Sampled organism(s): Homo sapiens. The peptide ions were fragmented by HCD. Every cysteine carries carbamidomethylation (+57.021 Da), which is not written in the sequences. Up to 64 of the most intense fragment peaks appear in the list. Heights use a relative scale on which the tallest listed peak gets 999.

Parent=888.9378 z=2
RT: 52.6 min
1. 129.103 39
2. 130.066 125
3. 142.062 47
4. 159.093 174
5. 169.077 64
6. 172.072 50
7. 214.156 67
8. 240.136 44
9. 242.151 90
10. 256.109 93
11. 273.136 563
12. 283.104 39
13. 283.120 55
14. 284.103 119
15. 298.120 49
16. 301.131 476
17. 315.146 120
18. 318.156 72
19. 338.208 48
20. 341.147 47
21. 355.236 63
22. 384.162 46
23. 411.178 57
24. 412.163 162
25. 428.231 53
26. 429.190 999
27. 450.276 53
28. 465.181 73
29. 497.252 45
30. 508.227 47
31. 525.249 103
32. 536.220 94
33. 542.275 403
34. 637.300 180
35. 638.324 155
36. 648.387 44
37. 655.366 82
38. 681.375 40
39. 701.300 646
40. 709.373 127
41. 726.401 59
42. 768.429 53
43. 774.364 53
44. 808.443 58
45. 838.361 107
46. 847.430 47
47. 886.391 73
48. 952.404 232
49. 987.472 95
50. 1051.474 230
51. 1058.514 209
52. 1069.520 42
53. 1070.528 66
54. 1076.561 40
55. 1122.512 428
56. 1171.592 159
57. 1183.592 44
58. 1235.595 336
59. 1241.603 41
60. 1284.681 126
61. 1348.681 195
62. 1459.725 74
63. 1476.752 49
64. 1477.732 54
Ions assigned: y3 +M(+15.99)AF 384.162 | y6 +PGY 701.300 | y7 +H 838.361 | y8 +N 952.404 | y9 +V 1051.474 | y10 +A 1122.512 | y11 +L 1235.595 | y12 +L 1348.681 | y13 +Q 1476.752 | b2 +NW 301.131 | b3 +Q 429.190 | b4 +L 542.275 | b5 +L 655.366 | b6 +A 726.401 | b9 +VNH 1076.561 | y6-CH4SO 637.300 | y7-CH4SO 774.364 | y9-CH4SO 987.472 | y10-CH4SO 1058.514 | y11-CH4SO 1171.592 | y12-CH4SO 1284.681 | y13-NH3 1459.725 | b2-H2O 283.120 | b2-NH3 284.103 | b3-H2O 411.178 | b3-NH3 412.163 | b4-NH3 525.249 | b6-NH3 709.373 | b7-NH3 808.443 | a2 273.136 | int(QL-CO) 214.156 | int(QL) 242.151 | int(WQ) 315.146 | int(QLL) 355.236 | int(WQL) 428.231 | int(PGYM(+15.99)) 465.181 | int(PGYM(+15.99)A) 536.220 | Imm-W 159.093
Peptide call: NWQLLAVNHPGYM(+15.99)AF 0.99
Monoisotopic mass: 1775.8454 Da
Precursor error: +8.8 ppm
Measured neutral mass: 1775.861 Da
Residues whose order the peaks leave open: N1-W2, P10-Y12, M13-F15